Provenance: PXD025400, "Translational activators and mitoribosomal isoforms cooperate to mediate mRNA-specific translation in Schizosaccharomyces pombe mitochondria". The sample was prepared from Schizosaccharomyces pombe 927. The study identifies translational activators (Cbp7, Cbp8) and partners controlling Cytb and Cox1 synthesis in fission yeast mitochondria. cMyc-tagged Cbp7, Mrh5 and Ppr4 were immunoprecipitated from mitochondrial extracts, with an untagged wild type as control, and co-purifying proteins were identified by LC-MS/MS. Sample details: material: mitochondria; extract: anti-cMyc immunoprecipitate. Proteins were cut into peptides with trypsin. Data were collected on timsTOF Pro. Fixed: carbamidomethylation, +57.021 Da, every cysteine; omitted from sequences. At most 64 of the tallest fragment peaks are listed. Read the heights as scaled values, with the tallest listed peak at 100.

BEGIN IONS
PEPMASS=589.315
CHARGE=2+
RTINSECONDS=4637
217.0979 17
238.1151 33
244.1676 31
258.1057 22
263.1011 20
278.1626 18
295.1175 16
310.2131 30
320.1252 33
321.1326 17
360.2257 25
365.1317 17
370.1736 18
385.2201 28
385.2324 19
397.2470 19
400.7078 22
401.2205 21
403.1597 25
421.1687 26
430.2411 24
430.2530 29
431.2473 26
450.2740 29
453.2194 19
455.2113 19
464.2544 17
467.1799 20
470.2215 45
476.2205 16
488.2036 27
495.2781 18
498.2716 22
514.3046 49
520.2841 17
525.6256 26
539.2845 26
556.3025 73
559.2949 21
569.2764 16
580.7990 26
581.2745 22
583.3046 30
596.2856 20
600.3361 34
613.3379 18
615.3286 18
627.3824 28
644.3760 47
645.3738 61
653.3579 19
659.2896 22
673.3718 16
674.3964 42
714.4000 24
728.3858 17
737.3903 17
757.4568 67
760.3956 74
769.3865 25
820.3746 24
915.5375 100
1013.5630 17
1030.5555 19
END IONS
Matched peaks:
m/z 915.54: y8
m/z 757.46: y6
m/z 514.30: internal ITIW
m/z 644.38: y5
m/z 320.13: b3
m/z 244.17: y2
m/z 421.17: b4
m/z 580.80: p-NH3²⁺
m/z 403.16: b4-H2O
m/z 430.24: y3
m/z 498.27: internal TIWP
m/z 401.22: internal TIW
m/z 263.10: b2
m/z 1030.56: y9
Sequence: FDGTITIWPK
Estimated confidence: near certain
Monoisotopic mass: 1176.6179 Da
Share of listed intensity explained: 29%
Cleavages seen: 7 of 9
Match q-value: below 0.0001
From protein: Triacylglycerol lipase ptl2 (ptl2, O14115)
Precursor neutral mass: 1176.615 Da
Order not fixed by the main ion series: T6-I7, P9-K10